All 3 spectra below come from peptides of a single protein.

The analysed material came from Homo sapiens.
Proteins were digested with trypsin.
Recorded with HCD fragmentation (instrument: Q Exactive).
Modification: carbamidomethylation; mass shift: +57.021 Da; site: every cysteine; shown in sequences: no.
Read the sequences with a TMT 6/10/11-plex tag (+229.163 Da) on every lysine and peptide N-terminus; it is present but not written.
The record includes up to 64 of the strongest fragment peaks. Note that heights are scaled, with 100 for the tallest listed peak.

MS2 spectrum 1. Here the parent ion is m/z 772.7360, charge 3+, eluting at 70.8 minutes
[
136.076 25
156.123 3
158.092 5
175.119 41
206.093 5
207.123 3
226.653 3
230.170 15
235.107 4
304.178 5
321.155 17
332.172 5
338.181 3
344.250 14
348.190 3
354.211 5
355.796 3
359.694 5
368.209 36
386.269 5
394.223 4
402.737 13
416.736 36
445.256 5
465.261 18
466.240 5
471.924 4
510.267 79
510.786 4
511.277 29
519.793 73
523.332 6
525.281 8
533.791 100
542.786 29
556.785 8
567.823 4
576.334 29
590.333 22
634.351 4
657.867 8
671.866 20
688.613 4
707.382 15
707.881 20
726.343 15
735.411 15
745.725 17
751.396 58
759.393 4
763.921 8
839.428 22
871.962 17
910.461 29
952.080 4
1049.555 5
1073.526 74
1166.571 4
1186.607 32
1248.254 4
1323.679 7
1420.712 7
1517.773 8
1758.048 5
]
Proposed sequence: RHEM[+15.9949]PPHIYAITDTAYR, fairly confident
Matched peaks: 175.119 [y1], 338.181 [y2], 510.267 [y4], 726.343 [y6], 839.428 [y7], 910.461 [y8], 1073.526 [y9], 1186.607 [y10], 1323.679 [y11], 1420.712 [y12], 1517.773 [y13], 759.393 [y13 2+], 386.269 [b1], 523.332 [b2], 158.092 [y1-NH3], 321.155 [y2-NH3], 735.411 [b4-CH4SO], 556.785 [b7-H2O 2+], 751.396 [prec-CH4SO 3+], 332.172 [internal PPH], 348.190 [internal IYA], 445.256 [internal PPHI], 136.076 [imm(Y)], 230.170 [cleaved tag]

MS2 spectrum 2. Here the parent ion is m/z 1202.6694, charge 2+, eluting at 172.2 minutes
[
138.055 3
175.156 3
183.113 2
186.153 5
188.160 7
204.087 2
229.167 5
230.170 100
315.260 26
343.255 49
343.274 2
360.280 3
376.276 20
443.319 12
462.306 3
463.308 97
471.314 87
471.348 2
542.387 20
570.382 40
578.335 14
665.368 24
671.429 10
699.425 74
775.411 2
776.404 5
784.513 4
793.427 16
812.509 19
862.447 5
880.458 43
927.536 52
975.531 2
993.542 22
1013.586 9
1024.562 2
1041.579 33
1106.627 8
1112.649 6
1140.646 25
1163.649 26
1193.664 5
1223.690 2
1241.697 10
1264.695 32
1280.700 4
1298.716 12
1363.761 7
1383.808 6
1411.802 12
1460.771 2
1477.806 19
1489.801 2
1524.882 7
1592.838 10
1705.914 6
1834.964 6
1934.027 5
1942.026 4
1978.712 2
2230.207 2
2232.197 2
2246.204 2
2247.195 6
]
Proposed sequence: LQVELDNVTGLLSQSDSK, confident
Matched peaks: 376.276 [y1], 463.308 [y2], 578.335 [y3], 665.368 [y4], 793.427 [y5], 880.458 [y6], 993.542 [y7], 1106.627 [y8], 1163.649 [y9], 1264.695 [y10], 1363.761 [y11], 1477.806 [y12], 1592.838 [y13], 1705.914 [y14], 1834.964 [y15], 1934.027 [y16], 343.255 [b1], 471.314 [b2], 570.382 [b3], 699.425 [b4], 812.509 [b5], 927.536 [b6], 1041.579 [b7], 1140.646 [b8], 1241.697 [b9], 1298.716 [b10], 1411.802 [b11], 1524.882 [b12], 1942.026 [b16], 775.411 [y5-H2O], 776.404 [y5-NH3], 862.447 [y6-H2O], 975.531 [y7-H2O], 1460.771 [y12-NH3], 1024.562 [b7-NH3], 1223.690 [b9-H2O], 1280.700 [b10-H2O], 315.260 [a1], 443.319 [a2], 542.387 [a3], 671.429 [a4], 784.513 [a5], 1013.586 [a7], 1112.649 [a8], 1383.808 [a11], 1193.664 [prec-H2O 2+], 230.170 [cleaved tag]

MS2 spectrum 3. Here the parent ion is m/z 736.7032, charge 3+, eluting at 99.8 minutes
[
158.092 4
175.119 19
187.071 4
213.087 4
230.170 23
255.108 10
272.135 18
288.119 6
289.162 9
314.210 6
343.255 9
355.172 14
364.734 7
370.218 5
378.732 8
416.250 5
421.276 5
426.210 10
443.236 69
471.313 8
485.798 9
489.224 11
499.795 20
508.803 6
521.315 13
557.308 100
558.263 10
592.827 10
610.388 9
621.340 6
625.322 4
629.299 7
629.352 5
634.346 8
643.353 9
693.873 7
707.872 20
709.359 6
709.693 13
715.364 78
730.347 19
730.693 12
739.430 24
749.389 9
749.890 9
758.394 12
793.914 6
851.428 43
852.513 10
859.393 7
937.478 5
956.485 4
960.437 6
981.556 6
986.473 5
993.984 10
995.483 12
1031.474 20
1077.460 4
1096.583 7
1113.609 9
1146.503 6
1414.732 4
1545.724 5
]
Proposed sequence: LQRELEDATETADAM[+15.9949]NR, fairly confident
Matched peaks: 175.119 [y1], 289.162 [y2], 343.255 [b1], 471.313 [b2], 314.210 [b3 2+], 378.732 [b4 2+], 499.795 [b6 2+], 1113.609 [b7], 557.308 [b7 2+], 592.827 [b8 2+], 643.353 [b9 2+], 1414.732 [b10], 707.872 [b10 2+], 758.394 [b11 2+], 793.914 [b12 2+], 851.428 [b13 2+], 158.092 [y1-NH3], 272.135 [y2-NH3], 443.236 [y4-CH4SO], 489.224 [y4-H2O], 558.263 [y5-CH4SO], 629.299 [y6-CH4SO], 730.347 [y7-CH4SO], 859.393 [y8-CH4SO], 960.437 [y9-CH4SO], 1031.474 [y10-CH4SO], 1077.460 [y10-H2O], 1146.503 [y11-CH4SO], 610.388 [b3-NH3], 739.430 [b4-NH3], 370.218 [b4-NH3 2+], 852.513 [b5-NH3], 981.556 [b6-NH3], 1096.583 [b7-NH3], 634.346 [b9-H2O 2+], 749.389 [b11-H2O 2+], 749.890 [b11-NH3 2+], 715.364 [prec-CH4SO 3+], 730.693 [prec-H2O 3+], 187.071 [internal DA], 288.119 [internal DAT], 230.170 [cleaved tag]

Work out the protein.
Myosin-9 (MYH9, P35579).